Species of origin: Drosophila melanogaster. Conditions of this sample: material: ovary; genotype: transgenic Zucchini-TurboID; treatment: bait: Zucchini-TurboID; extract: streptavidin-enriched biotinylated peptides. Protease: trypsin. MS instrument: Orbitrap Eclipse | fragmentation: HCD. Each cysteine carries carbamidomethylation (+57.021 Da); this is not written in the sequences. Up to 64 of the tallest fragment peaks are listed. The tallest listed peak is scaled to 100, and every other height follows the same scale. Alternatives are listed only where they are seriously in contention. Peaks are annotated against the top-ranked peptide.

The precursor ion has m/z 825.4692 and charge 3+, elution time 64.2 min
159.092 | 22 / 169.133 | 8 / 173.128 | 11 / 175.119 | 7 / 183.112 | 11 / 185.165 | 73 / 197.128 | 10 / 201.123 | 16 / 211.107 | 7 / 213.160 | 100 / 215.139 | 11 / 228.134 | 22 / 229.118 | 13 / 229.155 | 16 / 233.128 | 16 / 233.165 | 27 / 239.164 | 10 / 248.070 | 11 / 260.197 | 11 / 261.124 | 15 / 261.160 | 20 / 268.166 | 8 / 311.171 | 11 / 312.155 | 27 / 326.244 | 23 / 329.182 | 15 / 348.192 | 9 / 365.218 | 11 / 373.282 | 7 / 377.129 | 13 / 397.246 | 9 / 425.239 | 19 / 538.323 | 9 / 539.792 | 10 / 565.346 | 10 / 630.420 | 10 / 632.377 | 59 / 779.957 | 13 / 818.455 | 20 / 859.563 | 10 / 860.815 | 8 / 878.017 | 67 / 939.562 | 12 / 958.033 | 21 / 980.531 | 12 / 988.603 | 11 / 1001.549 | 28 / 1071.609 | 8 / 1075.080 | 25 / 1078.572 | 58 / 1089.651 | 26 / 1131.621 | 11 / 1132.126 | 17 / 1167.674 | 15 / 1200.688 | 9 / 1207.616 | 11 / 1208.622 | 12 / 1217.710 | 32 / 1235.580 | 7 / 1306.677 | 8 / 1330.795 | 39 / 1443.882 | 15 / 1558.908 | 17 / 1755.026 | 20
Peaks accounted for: y2 at 260.197 | y3 at 373.282 | y6 at 630.420 | y8 at 859.563 | y9 at 988.603 | y10 at 1089.651 | y11 at 1217.710 | y12 at 1330.795 | y13 at 1443.882 | y14 at 1558.908 | y14 2+ at 779.957 | y16 at 1755.026 | y16 2+ at 878.017 | y17 2+ at 958.033 | y18 2+ at 1001.549 | y19 2+ at 1075.080 | y20 2+ at 1131.621 | b2 at 213.160 | b3 at 326.244 | y11-NH3 at 1200.688 | a2 at 185.165 | int PV-CO at 169.133 | int TV-CO at 173.128 | int TV-H2O at 183.112 | int PV at 197.128 | int TV at 201.123 | int DI at 229.118 | int IF-CO at 233.165 | int SC at 248.070 | int IF at 261.160 | int PVD at 312.155 | int IFS at 348.192 | int PVDI at 425.239 | int PVDII at 538.323 | y20 2+ 13C at 1132.126
Sequence: IVIFSCPVDIIQTETKGTVLIK - high, 99%
Formula: C113H192N26O33S | Calculated monoisotopic mass: 2473.3866 Da | Error: -0.3 ppm | Bonds covered: 15 of 21 | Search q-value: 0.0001 | From protein: T-complex protein 1 subunit theta (CCT8, Q7K3J0) | Location: 239-260 | Precursor neutral mass: 2473.386 Da
Apparently also in the isolation window: INTILKAANVEVEPYWPGLFAK (3+), giving b2 at 228.134 | b3 at 329.182 | y3 at 365.218 | y6 at 632.377 | y7 at 818.455 | b9 at 939.562 | y9 at 1078.572 | b11 at 1167.674 | y10 at 1207.616 | y11 at 1306.677